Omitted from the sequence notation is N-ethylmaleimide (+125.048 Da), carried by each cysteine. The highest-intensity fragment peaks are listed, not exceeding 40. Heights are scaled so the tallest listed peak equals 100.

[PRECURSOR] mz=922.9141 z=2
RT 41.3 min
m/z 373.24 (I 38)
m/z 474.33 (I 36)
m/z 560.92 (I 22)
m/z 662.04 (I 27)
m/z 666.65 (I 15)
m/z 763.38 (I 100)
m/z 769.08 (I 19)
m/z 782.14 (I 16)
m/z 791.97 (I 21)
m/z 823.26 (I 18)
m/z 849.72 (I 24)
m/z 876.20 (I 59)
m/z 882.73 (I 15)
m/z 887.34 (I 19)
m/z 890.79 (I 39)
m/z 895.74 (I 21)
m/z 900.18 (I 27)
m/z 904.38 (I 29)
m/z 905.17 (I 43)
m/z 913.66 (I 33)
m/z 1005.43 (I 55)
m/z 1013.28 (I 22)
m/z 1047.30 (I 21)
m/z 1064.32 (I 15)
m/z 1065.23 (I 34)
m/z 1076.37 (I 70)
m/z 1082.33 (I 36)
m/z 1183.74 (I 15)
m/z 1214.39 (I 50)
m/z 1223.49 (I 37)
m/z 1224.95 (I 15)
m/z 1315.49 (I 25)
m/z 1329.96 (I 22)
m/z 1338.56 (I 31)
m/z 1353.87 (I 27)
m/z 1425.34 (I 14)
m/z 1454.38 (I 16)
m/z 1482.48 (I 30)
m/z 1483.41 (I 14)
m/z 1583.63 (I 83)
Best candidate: NM[Oxidation]TGSDFAEITTSTPEK
Confidence in the match: 0.99
Elemental formula: C76H121N19O32S; Monoisotopic mass: 1843.8146 Da; Precursor mass error: -0.5 ppm; Cleavages seen: 13 of 16; Order not fixed by the main ion series: N1-M2, P15-K17
Fragment assignments:
y7 763.38
y15 1583.63
y10 1076.37
y8 876.20
y9 1005.43
y3 373.24
y11 1223.49
b10 1082.33
y4 474.33
p-H2O++ 913.66
y12 1338.56
y14 1482.48
y6 662.04
y5 560.92
b7 769.08
b8-NH3 823.26
b14-H2O 1454.38
b10-H2O 1064.32
y14 13C 1483.41
y13 1425.34

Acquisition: The proteins had been digested by trypsin. Instrument: Orbitrap Fusion Lumos, CID. Fragment m/z values are accurate only to about 0.5.